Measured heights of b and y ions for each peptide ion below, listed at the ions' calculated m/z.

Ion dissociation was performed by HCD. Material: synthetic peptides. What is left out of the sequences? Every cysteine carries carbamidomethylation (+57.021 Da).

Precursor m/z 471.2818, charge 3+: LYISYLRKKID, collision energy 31
247.1288 60 y2
277.1547 160 b2
375.2238 30 y3
468.2873 70 y7 2+
511.8033 380 y8 2+
568.3453 999 y9 2+
583.3582 80 b9 2+
649.8770 450 y10 2+
659.4199 20 y5
772.5040 30 y6
935.5673 40 y7
1022.5993 140 y8

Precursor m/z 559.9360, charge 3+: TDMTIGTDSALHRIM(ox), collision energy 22
166.0532 999 y1
217.0819 333 b2
279.1373 515 y2
348.1224 81 b3
422.2289 20 y7 2+
435.2384 20 y3
449.1701 101 b4
479.7424 30 y8 2+
530.2662 61 y9 2+
558.7770 726 y10 2+
562.2542 30 b5
572.2973 30 y4
615.3190 525 y11 2+
665.8428 626 y12 2+
685.3814 20 y5
731.3630 807 y13 2+
756.4185 30 y6
788.8765 131 y14 2+

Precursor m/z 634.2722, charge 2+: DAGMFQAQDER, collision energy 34
175.1190 260 y1
187.0713 300 b2
244.0928 999 b3
304.1616 440 y2
373.6750 10 y6 2+
375.1333 120 b4
419.1885 110 y3
447.2092 50 y7 2+
522.2017 30 b5
547.2471 160 y4
618.2842 579 y5
746.3428 440 y6
893.4112 669 y7
1024.4517 70 y8
1081.4731 110 y9

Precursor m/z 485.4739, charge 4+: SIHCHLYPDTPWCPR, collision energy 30
136.5895 30 y2 2+
175.1190 290 y1
201.1234 140 b2
216.6048 20 y3 2+
272.1717 529 y2
318.1396 20 b5 2+
338.1823 70 b3
358.1709 390 y5 2+
374.6816 170 b6 2+
432.2024 999 y3
456.2133 390 b7 2+
498.2129 40 b4
504.7396 50 b8 2+
562.2531 330 b9 2+
612.7770 180 b10 2+
618.2817 859 y4
635.2719 130 b5
715.3344 430 y5
748.3559 280 b6
911.4193 519 b7
1123.4989 20 b9
1224.5466 20 b10

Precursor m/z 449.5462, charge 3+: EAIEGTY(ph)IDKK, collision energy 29
138.1075 20 y2 2+
147.1128 310 y1
201.0870 100 b2
275.2078 839 y2
314.1711 10 b3
373.6779 70 y5 2+
390.2347 280 y3
424.2017 240 y6 2+
452.7124 999 y7 2+
503.3188 270 y4
517.2337 430 y8 2+
573.7758 120 y9 2+
746.3484 340 y5
847.3961 80 y6
904.4176 350 y7
1033.4602 50 y8

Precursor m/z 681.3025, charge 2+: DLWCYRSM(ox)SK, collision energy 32
147.1128 173 y1
229.1183 269 b2
234.1448 250 y2
381.1802 38 y3
415.1976 192 b3
468.2122 96 y4
474.2073 135 y7 2+
567.2469 999 y8 2+
575.2283 58 b4
623.7890 327 y9 2+
787.3767 327 y6
894.3927 96 b6
947.4073 692 y7
981.4247 38 b7
1128.4601 58 b8
1133.4867 327 y8
1215.4922 38 b9

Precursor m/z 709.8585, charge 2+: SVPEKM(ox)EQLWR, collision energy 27
175.1190 20 y1
187.1077 30 b2
361.1983 10 y2
503.7606 40 y7 2+
568.2819 10 y8 2+
602.3409 10 y4
616.8082 999 y9 2+
666.3425 10 y10 2+
731.3835 20 y5
878.4189 30 y6
1006.5139 20 y7
1135.5564 10 y8
1232.6093 80 y9

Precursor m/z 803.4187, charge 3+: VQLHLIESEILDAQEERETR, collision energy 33
175.1190 145 y1
228.1343 435 b2
276.1666 210 y2
281.1588 32 y4 2+
341.2183 161 b3
478.2773 210 b4
509.7492 500 y8 2+
567.2627 32 y9 2+
591.3613 177 b5
680.3468 32 y11 2+
690.3529 435 y5
704.4454 81 b6
788.3841 242 y13 2+
833.4880 32 b7
852.9054 435 y14 2+
909.4474 999 y15 2+
965.9894 919 y16 2+
1018.4912 129 y8
1034.5189 516 y17 2+
1091.0609 387 y18 2+

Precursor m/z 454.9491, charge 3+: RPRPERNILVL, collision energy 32
132.1019 690 y1
205.6348 236 b3 2+
231.1703 272 y2
254.1611 73 b2
318.6824 91 b5 2+
396.7330 91 b6 2+
453.7545 182 b7 2+
510.2965 236 b8 2+
555.3431 54 y9 2+
566.8385 999 b9 2+
603.8695 490 y10 2+
616.3727 400 b10 2+
727.4825 73 y6
953.5778 200 y8

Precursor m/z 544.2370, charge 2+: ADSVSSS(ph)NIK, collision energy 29
147.1128 120 y1
187.0713 400 b2
260.1969 30 y2
274.1034 350 b3
374.2398 90 y3
407.6890 30 y7 2+
460.2038 40 b5
541.2382 50 y4
628.2702 70 y5
715.3022 999 y6
814.3706 200 y7
901.4026 310 y8
1016.4296 50 y9

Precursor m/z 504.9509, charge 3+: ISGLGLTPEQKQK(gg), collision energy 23
201.1234 250 b2
258.1448 60 b3
261.1557 70 y1
323.1876 20 y4 2+
371.2289 60 b4
389.2143 20 y2
428.2504 110 b5
436.2352 999 y6 2+
486.7591 230 y7 2+
517.3093 80 y3
541.3344 150 b6
543.3011 40 y8 2+
571.8118 270 y9 2+
626.8484 20 b12 2+
628.3539 120 y10 2+
642.3821 80 b7
645.3679 110 y4
656.8646 679 y11 2+
700.3806 879 y12 2+
774.4105 50 y5
868.4775 20 b9
871.4632 509 y6
972.5109 100 y7
1142.6165 10 y9